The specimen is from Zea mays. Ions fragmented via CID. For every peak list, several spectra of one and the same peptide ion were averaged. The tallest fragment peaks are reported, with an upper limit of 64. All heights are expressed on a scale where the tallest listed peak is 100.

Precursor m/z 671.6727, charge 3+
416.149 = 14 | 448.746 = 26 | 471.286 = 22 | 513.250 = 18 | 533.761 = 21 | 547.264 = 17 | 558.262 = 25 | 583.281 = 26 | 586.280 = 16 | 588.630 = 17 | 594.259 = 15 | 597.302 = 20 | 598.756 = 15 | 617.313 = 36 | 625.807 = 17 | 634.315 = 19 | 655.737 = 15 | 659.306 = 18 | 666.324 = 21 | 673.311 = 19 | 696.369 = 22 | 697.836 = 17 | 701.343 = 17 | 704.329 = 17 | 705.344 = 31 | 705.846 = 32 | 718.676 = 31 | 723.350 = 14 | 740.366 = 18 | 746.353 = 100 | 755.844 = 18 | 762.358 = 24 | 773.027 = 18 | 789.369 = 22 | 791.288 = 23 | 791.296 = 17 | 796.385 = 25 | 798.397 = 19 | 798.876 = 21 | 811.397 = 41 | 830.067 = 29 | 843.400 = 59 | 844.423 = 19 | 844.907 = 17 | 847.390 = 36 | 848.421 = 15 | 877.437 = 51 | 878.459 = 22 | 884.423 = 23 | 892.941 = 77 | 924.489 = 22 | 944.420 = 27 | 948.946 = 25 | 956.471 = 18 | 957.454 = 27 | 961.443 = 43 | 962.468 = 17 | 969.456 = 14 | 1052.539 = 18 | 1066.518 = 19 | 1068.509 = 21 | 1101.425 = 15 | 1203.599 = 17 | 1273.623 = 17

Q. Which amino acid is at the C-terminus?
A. Lysine, written K.

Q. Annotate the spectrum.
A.
617.313,y6
746.353,y7 +E
847.390,y8 +T
961.443,y9 +N
1273.623,y12 +ALQ
705.846,y13++ +H
843.400,y15++ +FQ
892.941,y16++ +V
957.454,y17++ +E
740.366,b6
811.397,b7 +A
924.489,b8 +L
1052.539,b9 +Q
634.315,b11++ +NT
944.420,y9-NH3
884.423,y16-NH3++
948.946,y17-NH3++
586.280,b5-NH3
723.350,b6-NH3
625.807,b11-NH3++

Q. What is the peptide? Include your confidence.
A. VEVFQHALQNTEGNDLAK
Certainty: 99%

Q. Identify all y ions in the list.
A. y6, y7, y8, y9, y12, y13, y15, y16 and y17.

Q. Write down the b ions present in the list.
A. b6, b7, b8, b9 and b11.

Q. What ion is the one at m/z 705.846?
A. The peak at m/z 705.846 is assigned to y13++, which represents the last 13 residues (HALQNTEGNDLAK), charge 2+.